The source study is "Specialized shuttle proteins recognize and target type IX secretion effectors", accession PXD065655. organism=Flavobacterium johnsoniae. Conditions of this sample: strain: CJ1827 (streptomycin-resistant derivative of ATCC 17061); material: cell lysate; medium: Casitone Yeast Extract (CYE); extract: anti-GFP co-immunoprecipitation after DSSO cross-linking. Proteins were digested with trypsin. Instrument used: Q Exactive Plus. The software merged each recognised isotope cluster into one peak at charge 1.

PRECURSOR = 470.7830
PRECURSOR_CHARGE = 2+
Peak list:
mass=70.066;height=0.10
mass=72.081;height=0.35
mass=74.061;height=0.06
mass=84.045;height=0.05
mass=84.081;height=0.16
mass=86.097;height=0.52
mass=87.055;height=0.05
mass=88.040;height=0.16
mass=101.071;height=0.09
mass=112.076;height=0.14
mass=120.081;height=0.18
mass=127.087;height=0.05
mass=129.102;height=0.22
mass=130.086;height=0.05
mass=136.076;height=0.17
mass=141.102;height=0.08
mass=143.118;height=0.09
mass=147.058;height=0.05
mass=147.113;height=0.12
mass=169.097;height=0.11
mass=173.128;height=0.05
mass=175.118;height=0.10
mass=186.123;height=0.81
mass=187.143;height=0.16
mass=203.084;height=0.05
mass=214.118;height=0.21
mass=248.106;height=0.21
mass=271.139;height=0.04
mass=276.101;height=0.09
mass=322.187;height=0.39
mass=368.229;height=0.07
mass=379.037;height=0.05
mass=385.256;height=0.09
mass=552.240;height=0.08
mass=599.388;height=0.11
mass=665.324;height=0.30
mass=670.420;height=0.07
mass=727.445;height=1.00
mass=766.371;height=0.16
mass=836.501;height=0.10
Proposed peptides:
* NVGATLPIR, 99%
Mods: none
Theoretical neutral mass: 939.5502 Da
Precursor error: +1.4 ppm
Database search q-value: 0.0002
Protein: Polysaccharide lyase (BKM63_19795, A0A1J7CF96)
Measured neutral mass: 939.551 Da
Assignments: 70.066 is P immonium; 72.081 is V immonium; 74.061 is T immonium; 86.097 is L/I immonium; 87.055 is a1; 175.118 is y1; 186.123 is a2; 214.118 is b2; 271.139 is b3; 368.229 is y3-NH3; 385.256 is y3; 599.388 is y5; 670.420 is y6; 727.445 is y7